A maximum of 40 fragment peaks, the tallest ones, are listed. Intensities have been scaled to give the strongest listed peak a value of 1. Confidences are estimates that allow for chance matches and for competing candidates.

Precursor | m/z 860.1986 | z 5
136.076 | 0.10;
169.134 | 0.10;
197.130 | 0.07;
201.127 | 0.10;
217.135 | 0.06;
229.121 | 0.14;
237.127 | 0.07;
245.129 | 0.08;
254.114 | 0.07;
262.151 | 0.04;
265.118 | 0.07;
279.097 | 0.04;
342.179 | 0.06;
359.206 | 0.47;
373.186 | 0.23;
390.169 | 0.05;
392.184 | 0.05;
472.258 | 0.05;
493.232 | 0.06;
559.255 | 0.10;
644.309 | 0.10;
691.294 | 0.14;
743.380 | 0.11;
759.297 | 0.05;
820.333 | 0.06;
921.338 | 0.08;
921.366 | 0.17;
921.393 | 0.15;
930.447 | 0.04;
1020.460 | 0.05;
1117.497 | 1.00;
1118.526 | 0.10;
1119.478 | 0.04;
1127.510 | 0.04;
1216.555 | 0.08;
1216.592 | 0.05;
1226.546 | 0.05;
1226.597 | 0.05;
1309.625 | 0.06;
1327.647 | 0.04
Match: VEYTPYEEGLHSVDVTYDGSPVPSSPFQVPVTEGC[Carbamidomethyl]DPSR (90%)
Modified residues: carbamidomethylation on C35
Chemical formula: C189H278N46O67S
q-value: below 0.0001
From protein: Filamin-A (FLNA, P21333)
Measured neutral mass: 4295.957 Da
Order not fixed by the main ion series: V1-E2, P5-V22, P23-Q28, G34-D36, S38-R39
What each peak is: Y immonium at 136.076 | internal-PV-CO at 169.134 | internal-PV at 197.130 | a2+ at 201.127 | b2+ at 229.121 | internal-YT-CO at 237.127 | y2-NH3+ at 245.129 | y2+ at 262.151 | internal-YT at 265.118 | internal-YD at 279.097 | y3-NH3+ at 342.179 | y3+ at 359.206 | internal-PFQ at 373.186 | internal-PYE at 390.169 | b3+ at 392.184 | internal-PFQV at 472.258 | b4+ at 493.232 | y10++ at 559.255 | internal-PSSPFQ at 644.309 | y6+ at 691.294 | y7+ at 820.333 | y8+ at 921.366 | y17++ at 930.447 | y9+ at 1020.460 | y10+ at 1117.497 | y11+ at 1216.555

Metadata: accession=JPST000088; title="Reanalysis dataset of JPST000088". Sample origin: Homo sapiens. The proteins had been digested by trypsin. The instrument was TripleTOF 5600.